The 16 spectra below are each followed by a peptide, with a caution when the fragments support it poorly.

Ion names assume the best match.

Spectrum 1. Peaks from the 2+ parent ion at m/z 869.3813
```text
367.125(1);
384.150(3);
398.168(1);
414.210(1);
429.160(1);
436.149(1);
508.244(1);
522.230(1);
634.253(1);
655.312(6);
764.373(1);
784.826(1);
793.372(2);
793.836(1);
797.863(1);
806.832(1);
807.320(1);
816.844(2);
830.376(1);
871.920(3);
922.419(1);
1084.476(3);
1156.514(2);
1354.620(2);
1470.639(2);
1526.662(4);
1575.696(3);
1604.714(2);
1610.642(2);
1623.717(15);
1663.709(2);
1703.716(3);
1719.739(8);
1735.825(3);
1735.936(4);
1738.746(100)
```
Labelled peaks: b4-NH3 at 367.125, b4 at 384.150, y4 at 508.244, y5 at 655.312, y8 at 1084.476, y11 at 1354.620, y13 at 1526.662, y14 at 1623.717
Candidates: {"NPGN(+0.98)QAAYEHFETMK": "strong"}
Mods: deamidation on N4
Share of listed intensity explained: 18%
From protein: Vinculin (VCL, P18206)

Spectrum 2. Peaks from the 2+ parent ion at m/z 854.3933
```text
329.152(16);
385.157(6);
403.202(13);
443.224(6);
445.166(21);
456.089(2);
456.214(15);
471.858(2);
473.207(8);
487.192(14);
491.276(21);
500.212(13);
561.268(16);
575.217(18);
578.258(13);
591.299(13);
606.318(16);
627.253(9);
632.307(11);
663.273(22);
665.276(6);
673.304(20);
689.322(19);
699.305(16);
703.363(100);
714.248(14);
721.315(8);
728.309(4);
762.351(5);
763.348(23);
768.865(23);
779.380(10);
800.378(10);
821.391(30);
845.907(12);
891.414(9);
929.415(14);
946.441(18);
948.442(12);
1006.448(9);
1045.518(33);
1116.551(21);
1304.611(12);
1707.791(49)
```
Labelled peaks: b6 at 445.166, y4 at 491.276, y5 at 606.318, y11²⁺ at 632.307, b8 at 663.273, y6 at 703.363, b9 at 762.351, y7-H2O at 800.378, y8-NH3 at 929.415, y8 at 946.441, y9 at 1045.518, y10 at 1116.551
Candidates: {"GDSGGAFAVQDPN(+0.98)DKTK": "strong"}
Mods: deamidation on N13
Share of listed intensity explained: 40%
From protein: Complement C1s subcomponent (C1S, P09871)

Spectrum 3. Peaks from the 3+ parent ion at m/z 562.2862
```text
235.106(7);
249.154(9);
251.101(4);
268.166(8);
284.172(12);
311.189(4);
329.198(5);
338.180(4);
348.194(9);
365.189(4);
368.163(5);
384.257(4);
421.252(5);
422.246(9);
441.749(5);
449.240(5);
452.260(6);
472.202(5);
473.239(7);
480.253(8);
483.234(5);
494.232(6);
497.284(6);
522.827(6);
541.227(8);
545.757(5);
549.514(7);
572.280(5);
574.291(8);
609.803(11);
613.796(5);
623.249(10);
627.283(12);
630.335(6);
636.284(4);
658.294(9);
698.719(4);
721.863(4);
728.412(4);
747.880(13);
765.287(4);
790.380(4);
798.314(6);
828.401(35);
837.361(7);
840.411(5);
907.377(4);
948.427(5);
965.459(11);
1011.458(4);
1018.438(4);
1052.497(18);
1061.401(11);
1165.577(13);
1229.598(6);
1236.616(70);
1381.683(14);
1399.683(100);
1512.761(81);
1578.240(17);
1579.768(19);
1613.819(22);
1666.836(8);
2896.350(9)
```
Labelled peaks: b3-H2O at 268.166, y2 at 284.172, int LSH at 338.180, int LYA at 348.194, b4 at 449.240, y8²⁺ at 483.234, y10-H2O²⁺ at 574.291, y11-H2O²⁺ at 609.803, y5 at 658.294, y13-H2O²⁺ at 747.880, y7 at 828.401, y8-NH3 at 948.427, y8 at 965.459, y9 at 1052.497, y10 at 1165.577, y11 at 1236.616, y12 at 1399.683, y13 at 1512.761, y14 at 1613.819
Candidates: {"ATLYALSHAVN(-17.03)NYHK": "very weak", "ATLYALSHAVNN(-17.03)YHK": "very weak"}

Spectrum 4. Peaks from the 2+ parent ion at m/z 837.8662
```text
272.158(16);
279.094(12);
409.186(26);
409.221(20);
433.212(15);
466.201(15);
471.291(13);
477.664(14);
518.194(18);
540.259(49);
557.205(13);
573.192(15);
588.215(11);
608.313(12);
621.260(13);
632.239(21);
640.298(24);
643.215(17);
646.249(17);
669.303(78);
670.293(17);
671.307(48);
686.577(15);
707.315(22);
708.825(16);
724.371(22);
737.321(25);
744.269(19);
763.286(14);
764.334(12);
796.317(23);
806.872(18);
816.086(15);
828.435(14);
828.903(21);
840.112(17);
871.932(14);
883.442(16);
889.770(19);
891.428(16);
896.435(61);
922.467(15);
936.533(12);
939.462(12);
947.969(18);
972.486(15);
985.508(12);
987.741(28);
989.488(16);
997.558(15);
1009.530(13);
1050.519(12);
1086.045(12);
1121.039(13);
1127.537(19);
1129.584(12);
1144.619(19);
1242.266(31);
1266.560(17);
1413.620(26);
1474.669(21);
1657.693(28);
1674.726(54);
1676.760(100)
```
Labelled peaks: b3 at 409.186, y3 at 409.221, y4 at 540.259, y5 at 669.303, y12²⁺ at 707.315, y13²⁺ at 764.334, y7 at 896.435, y11 at 1266.560, y12 at 1413.620, precursor at 1674.726
Candidates: {"FNFN(-17.03)GDTQVEMSFR": "moderate"}

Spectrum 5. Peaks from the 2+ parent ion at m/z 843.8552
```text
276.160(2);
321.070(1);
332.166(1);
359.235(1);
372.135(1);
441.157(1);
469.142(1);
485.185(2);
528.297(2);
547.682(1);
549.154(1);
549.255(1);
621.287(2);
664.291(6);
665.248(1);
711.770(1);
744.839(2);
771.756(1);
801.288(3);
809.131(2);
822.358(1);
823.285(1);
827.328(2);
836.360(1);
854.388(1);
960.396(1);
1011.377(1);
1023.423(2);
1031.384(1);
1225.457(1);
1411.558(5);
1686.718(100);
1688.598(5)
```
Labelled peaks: b5 at 549.255, y5 at 621.287, b6 at 664.291, y9 at 1023.423, b13 at 1411.558, precursor at 1686.718
Candidates: {"VIENADGSEEETDTR plus a sodium ion in place of a proton (+21.982 Da), site not determined": "weak"}

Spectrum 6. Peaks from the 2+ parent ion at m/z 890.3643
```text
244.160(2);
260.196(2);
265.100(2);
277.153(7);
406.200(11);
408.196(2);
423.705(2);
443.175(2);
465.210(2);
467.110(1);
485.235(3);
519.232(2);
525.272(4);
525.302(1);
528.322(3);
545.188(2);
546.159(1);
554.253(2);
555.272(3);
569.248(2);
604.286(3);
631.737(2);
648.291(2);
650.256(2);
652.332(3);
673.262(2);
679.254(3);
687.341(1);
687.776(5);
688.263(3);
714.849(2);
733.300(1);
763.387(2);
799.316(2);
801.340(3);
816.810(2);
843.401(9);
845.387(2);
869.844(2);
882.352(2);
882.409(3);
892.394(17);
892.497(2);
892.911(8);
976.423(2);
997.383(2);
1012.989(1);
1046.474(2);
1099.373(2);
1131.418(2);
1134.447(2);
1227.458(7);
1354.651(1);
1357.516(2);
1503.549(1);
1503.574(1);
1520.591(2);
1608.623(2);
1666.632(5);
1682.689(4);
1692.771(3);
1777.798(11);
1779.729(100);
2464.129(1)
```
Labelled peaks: b2 at 277.153, b3 at 406.200, y4 at 519.232, y5 at 648.291, y11-NH3²⁺ at 679.254, y11²⁺ at 687.776, y10 at 1227.458, y11-NH3 at 1357.516, y12 at 1503.574, y13 at 1666.632, precursor at 1779.729
Candidates: {"IYEFPETDDEEENK and a sodium ion in place of a proton (+21.982 Da), position not fixed by the fragments": "weak"}

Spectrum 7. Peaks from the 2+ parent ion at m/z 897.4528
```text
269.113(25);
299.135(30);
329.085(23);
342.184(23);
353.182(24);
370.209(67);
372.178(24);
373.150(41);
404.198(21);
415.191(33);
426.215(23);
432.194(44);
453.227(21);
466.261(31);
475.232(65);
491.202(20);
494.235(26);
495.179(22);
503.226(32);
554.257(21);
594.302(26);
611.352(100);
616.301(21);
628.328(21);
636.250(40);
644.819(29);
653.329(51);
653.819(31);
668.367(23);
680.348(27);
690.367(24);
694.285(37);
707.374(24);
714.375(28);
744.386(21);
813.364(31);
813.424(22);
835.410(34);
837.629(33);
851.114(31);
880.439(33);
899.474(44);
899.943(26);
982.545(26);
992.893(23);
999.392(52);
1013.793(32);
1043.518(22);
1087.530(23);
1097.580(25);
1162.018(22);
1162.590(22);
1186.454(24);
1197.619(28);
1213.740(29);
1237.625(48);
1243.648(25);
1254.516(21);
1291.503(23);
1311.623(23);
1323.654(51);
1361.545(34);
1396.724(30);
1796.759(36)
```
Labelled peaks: y2 at 269.113, b3-NH3 at 353.182, b3 at 370.209, y4 at 453.227, b4-NH3 at 466.261, b5 at 611.352, b6 at 668.367, b7-H2O at 707.374, b10 at 982.545, b12 at 1197.619, b13-NH3 at 1237.625, y14 at 1311.623, b14-H2O at 1323.654
Candidates: {"QLQLQGGSGLNTGSALSY": "strong"}
Mods: none
Share of listed intensity explained: 25%
From protein: Collagen alpha-3(VI) chain (COL6A3, P12111)
Specificity: one end was not made by the enzyme

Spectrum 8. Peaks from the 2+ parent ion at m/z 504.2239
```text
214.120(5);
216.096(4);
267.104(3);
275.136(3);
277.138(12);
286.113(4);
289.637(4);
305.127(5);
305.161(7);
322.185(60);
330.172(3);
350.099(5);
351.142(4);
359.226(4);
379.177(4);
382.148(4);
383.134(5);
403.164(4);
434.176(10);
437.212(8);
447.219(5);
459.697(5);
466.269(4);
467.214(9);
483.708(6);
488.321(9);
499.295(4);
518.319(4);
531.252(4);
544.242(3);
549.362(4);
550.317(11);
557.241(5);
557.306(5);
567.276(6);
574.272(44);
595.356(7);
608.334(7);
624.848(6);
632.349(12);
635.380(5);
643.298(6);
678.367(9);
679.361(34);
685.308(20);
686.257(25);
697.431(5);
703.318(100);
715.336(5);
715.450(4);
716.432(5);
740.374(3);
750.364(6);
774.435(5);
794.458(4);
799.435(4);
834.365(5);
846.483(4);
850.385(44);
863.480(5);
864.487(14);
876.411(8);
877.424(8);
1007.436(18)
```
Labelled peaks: a2 at 277.138, b2 at 305.127, y2-NH3 at 305.161, y2 at 322.185, b3 at 434.176, y3 at 437.212, y4-NH3 at 557.241, y4 at 574.272, y5-H2O at 685.308, b5 at 686.257, y5 at 703.318, y6 at 850.385, precursor at 1007.436
Candidates: {"(+26.02)-MFEHDFR": "moderate"}

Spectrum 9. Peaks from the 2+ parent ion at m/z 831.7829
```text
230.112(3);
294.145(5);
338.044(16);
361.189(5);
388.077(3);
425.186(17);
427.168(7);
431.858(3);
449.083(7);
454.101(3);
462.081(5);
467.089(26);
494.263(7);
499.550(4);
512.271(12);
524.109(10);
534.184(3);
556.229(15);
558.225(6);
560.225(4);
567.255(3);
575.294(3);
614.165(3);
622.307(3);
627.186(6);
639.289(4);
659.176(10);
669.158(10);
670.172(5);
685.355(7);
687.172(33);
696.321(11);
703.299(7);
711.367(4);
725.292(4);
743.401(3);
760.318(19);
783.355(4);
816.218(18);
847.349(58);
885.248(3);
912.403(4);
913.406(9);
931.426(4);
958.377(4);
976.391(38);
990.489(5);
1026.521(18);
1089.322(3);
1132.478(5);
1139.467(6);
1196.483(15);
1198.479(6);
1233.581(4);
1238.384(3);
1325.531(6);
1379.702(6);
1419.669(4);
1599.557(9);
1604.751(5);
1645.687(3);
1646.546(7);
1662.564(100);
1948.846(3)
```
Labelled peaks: y2 at 294.145, b2 at 338.044, y3-CH4SO at 361.189, y3 at 425.186, b3-H2O at 449.083, b3 at 467.089, b4 at 524.109, y4 at 556.229, a5 at 659.176, b5-H2O at 669.158, b5 at 687.172, y6-CH4SO at 696.321, y5 at 703.299, y6 at 760.318, y7-CH4SO at 783.355, b6 at 816.218, y7 at 847.349, b7-H2O at 885.248, y8-H2O at 958.377, y8 at 976.391, b9-H2O at 1089.322, y10-CH4SO at 1132.478, y9 at 1139.467, y10 at 1196.483, b10 at 1238.384, y11 at 1325.531, precursor at 1662.564
Candidates: {"C(+119.00)DEGYESGFMMM(+15.99)K": "moderate", "C(+119.00)DEGYESGFMM(+15.99)MK": "very weak"}
From protein: Fibrillin-1 (FBN1, P35555)

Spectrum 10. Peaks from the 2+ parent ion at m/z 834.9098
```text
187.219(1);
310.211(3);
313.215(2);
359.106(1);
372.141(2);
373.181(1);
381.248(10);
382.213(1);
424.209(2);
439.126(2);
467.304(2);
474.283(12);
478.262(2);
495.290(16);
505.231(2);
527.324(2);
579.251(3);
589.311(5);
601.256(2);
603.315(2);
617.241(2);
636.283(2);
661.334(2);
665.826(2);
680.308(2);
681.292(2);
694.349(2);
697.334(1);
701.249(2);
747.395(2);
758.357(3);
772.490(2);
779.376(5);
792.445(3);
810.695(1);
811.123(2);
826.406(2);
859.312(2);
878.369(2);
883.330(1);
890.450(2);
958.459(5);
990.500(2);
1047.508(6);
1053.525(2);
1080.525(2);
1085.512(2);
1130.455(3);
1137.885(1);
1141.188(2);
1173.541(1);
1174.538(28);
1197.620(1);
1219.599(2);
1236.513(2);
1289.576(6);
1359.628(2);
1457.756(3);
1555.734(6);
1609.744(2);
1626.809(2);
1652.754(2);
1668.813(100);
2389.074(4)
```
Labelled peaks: b3 at 310.211, b4 at 381.248, y3 at 474.283, b5-NH3 at 478.262, b5 at 495.290, y9-NH3²⁺ at 579.251, y4 at 589.311, y10-NH3²⁺ at 636.283, y11²⁺ at 680.308, precursor-NH3²⁺ at 826.406, y6 at 878.369, b10 at 1080.525, y9 at 1174.538, y11 at 1359.628, y13 at 1555.734, precursor at 1668.813
Candidates: {"LPVANPQAC(+57.02)EN(+0.98)WLR": "very strong"}
Mods: carbamidomethylation on C9 and deamidation on N11
Share of listed intensity explained: 65%
From protein: Complement C1r subcomponent (C1R, P00736)

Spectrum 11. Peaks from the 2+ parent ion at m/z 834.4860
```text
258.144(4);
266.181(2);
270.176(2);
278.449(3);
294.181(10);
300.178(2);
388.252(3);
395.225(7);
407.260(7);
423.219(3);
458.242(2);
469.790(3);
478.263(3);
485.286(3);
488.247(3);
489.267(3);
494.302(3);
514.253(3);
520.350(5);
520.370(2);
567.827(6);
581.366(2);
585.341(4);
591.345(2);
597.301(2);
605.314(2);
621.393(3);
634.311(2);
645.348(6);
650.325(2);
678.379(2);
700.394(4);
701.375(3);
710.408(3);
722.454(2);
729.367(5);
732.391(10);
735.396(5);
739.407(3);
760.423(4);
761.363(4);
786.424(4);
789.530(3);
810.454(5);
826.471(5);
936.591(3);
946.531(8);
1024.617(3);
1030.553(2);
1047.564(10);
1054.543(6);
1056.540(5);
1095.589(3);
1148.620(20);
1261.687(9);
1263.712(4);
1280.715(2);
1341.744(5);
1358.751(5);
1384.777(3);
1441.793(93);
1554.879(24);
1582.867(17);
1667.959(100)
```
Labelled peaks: y2-NH3 at 258.144, int LT(-18.01)P at 294.181, y3 at 388.252, b4 at 407.260, b5 at 520.350, b6 at 621.393, y5 at 645.348, b7 at 722.454, y6 at 732.391, b9 at 936.591, y8 at 946.531, y9-NH3 at 1030.553, y9 at 1047.564, y10 at 1148.620, y11 at 1261.687, b12 at 1280.715, y12-NH3 at 1341.744, y12 at 1358.751, y13 at 1441.793, y14 at 1554.879, precursor at 1667.959
Candidates: {"LLT(-18.01)PITTLTSEQIQK": "strong"}
Mods: dehydration on T3
Share of listed intensity explained: 68%
From protein: Collagen alpha-3(VI) chain (COL6A3, P12111)

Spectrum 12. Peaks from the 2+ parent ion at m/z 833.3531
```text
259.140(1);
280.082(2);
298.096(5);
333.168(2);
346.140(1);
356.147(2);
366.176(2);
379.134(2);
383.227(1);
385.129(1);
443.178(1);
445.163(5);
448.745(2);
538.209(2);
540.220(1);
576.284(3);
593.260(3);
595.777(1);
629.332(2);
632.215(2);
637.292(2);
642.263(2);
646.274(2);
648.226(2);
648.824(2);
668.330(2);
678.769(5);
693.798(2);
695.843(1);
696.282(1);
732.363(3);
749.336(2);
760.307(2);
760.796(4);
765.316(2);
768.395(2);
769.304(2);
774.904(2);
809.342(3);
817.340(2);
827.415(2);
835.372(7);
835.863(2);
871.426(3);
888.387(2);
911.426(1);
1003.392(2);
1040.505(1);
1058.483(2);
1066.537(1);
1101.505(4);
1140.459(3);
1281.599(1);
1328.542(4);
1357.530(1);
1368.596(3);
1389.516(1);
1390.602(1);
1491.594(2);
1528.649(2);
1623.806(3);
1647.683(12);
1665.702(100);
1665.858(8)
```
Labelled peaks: b2-H2O at 280.082, b2 at 298.096, b3 at 445.163, b11²⁺ at 678.769, y6 at 760.307, y7 at 888.387, y9 at 1058.483, b9 at 1140.459, y11 at 1368.596, y12 at 1528.649, precursor at 1665.702
Candidates: {"HC(+57.02)FYGLQPDSEYK, carrying a sodium ion in place of a proton (+21.982 Da) at an undetermined site": "weak"}

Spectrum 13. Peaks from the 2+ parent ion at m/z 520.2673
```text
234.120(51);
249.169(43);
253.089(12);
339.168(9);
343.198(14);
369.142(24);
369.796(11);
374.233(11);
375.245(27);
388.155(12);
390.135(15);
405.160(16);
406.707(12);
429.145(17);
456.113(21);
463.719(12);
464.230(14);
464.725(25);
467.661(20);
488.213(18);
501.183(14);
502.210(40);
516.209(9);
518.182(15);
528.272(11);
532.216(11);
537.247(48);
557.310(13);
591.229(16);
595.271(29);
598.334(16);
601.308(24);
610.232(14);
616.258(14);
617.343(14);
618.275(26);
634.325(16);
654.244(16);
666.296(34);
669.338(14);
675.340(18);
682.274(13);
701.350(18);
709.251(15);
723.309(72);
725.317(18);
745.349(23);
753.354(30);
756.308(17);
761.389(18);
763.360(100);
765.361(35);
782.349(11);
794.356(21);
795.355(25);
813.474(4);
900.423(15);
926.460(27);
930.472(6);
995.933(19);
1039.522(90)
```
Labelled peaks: a2 at 249.169, y4 at 374.233, b4 at 537.247, y6 at 634.325, b5 at 666.296, b6 at 723.309, y7-H2O at 745.349, y7 at 763.360, b7 at 794.356, y8 at 900.423, precursor at 1039.522
Candidates: {"(+26.02)-LHEMEGAVK": "strong"}
Mods: an acetaldehyde adduct on the N-terminus
Share of listed intensity explained: 34%
From protein: Myosin-11 (MYH11, P35749)

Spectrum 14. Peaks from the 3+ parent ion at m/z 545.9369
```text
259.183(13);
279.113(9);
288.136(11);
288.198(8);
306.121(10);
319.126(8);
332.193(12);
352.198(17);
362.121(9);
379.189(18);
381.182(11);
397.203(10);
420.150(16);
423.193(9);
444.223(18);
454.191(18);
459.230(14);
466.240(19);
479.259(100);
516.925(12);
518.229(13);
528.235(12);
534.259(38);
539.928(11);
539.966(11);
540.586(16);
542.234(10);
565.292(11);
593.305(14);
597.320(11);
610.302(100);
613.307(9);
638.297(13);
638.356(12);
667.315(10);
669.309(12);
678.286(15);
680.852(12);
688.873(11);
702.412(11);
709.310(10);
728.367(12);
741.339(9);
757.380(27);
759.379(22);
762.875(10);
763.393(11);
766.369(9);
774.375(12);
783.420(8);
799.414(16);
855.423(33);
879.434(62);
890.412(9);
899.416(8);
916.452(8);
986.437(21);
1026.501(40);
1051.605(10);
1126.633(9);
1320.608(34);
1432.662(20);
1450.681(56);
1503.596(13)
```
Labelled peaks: y3 at 332.193, int ITH at 352.198, y6²⁺ at 379.189, int THLN at 466.240, y4 at 479.259, precursor-H2O³⁺ at 539.928, y9-NH3²⁺ at 542.234, y5 at 610.302, y13-NH3²⁺ at 774.375, b8 at 879.434, y8 at 986.437, b9 at 1026.501
Candidates: {"AITHLNNN(+0.98)FMFGQK": "weak", "AITHLNN(+0.98)NFMFGQK": "weak"}

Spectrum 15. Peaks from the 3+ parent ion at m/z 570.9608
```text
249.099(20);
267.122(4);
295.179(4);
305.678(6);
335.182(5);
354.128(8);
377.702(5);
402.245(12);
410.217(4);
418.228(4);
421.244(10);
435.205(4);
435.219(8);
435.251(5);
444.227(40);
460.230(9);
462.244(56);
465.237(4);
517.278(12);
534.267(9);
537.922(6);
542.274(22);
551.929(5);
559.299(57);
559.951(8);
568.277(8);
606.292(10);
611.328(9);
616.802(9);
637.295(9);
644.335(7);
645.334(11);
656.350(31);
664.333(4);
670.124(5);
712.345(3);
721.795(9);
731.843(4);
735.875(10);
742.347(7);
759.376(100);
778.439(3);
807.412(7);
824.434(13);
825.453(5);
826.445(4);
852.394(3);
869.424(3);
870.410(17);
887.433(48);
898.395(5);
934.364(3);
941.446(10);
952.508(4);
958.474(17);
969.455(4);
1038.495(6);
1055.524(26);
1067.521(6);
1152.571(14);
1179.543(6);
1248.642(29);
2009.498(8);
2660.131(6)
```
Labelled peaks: b2-NH3 at 249.099, a3 at 335.182, y3 at 402.245, y7²⁺ at 444.227, b4 at 462.244, y4 at 517.278, b5-NH3 at 542.274, b5 at 559.299, y10-NH3²⁺ at 568.277, y11-NH3²⁺ at 616.802, y5 at 645.334, b6 at 656.350, y6-NH3 at 742.347, y6 at 759.376, b8-NH3 at 807.412, b8 at 824.434, y7-NH3 at 870.410, y7 at 887.433, y8-NH3 at 941.446, b9 at 952.508, y8 at 958.474, y9-NH3 at 1038.495, y9 at 1055.524, y10 at 1152.571
Candidates: {"QHPVPPPAQNQN(+0.98)QVR": "strong", "QHPVPPPAQN(+0.98)QNQVR": "very weak"}
Mods: deamidation on N12
Share of listed intensity explained: 68%
From protein: Zyxin (ZYX, Q15942)

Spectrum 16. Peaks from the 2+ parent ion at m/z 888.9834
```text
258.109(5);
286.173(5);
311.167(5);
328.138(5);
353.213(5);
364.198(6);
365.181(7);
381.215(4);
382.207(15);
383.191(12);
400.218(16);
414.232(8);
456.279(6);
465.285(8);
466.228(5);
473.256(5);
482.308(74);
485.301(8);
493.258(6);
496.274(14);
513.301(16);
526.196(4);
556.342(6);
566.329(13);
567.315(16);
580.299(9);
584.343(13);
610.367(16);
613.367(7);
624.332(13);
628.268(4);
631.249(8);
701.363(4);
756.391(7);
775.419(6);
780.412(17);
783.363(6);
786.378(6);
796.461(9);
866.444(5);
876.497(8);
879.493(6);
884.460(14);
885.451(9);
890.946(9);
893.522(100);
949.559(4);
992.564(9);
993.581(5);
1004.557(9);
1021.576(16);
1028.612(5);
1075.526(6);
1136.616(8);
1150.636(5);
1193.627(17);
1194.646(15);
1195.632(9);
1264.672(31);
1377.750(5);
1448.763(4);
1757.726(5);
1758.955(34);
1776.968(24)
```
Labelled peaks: int TAL at 286.173, b3-H2O at 311.167, b4-H2O at 382.207, b4-NH3 at 383.191, b4 at 400.218, y4-NH3 at 465.285, y4 at 482.308, b5-NH3 at 496.274, b5 at 513.301, a6 at 556.342, b6-H2O at 566.329, b6-NH3 at 567.315, b6 at 584.343, y5 at 610.367, b7-NH3 at 624.332, b8 at 756.391, y15²⁺ at 775.419, y7 at 796.461, b9-H2O at 866.444, y8-NH3 at 876.497, b9 at 884.460, y8 at 893.522, y9-NH3 at 1004.557, y9 at 1021.576, y10 at 1136.616, y11 at 1193.627, y12 at 1264.672, y13 at 1377.750, y14 at 1448.763, precursor at 1776.968
Candidates: {"QVTALAGDQPSVQPPLR": "very strong"}
Mods: none
Share of listed intensity explained: 66%
From protein: Filamin-A (FLNA, P21333)
Specificity: one end was not made by the enzyme

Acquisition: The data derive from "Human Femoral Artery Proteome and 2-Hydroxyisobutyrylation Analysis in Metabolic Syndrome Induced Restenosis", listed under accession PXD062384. Sample: Homo sapiens. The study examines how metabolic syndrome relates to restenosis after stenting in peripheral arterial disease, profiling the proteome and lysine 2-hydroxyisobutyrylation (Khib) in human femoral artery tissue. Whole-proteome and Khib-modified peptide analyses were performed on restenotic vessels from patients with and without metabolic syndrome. Digestion enzyme: trypsin. Acquisition instrument: timsTOF Pro. Multiply charged fragments may be listed at their singly charged m/z, since the data were charge-deconvoluted.